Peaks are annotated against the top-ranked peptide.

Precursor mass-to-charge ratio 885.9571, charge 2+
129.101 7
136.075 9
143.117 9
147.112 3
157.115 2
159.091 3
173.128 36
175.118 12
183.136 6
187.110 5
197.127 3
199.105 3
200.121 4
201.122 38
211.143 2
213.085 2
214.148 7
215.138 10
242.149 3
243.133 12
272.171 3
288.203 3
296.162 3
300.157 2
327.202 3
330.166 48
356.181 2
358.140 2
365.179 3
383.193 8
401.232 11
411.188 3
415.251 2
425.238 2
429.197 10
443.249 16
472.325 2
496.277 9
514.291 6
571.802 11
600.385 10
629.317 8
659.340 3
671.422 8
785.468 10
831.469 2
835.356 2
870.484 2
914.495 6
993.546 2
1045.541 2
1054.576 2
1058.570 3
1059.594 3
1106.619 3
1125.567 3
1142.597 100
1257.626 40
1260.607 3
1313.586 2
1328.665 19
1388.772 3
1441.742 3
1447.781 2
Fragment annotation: 1142.597 = y11, 330.166 = b3, 1257.626 = y12, 201.122 = b2, 173.128 = a2, 1328.665 = y13, 443.249 = b4, 243.133 = int(IE), 175.118 = y1, 571.802 = y11^2, 429.197 = int(ELAD), 600.385 = y6, 215.138 = int(IE-28), 785.468 = y8, 496.277 = b5-18, 629.317 = b6, 671.422 = y7, 914.495 = y9, 514.291 = b5, 1441.742 = y14, 288.203 = y2, 1125.567 = y11-17, 1045.541 = y10, 300.157 = int(LAD), 425.238 = b4-18, 213.085 = int(DP), 358.140 = int(PME), 472.325 = y4
Peptide call: SIELADPMENAGAALIR
Certainty: 0.99
Runners-up: none
Modified residues: none
Calculated mass: 1769.8982 Da
Bonds covered: 13 of 16
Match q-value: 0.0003
Protein: (wild Malaysian banana) hypothetical protein (GSMUA_36380.1, A0A804JWJ4)
Position in protein: 94-110
Precursor neutral mass: 1769.900 Da

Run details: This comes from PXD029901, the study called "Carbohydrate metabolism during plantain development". The sample originates from Musa AAB Group. Sample conditions: material: fruit pulp; extract: phenol extraction, ammonium acetate precipitation, tryptic digest. The digestion used trypsin. Source instrument: Q Exactive.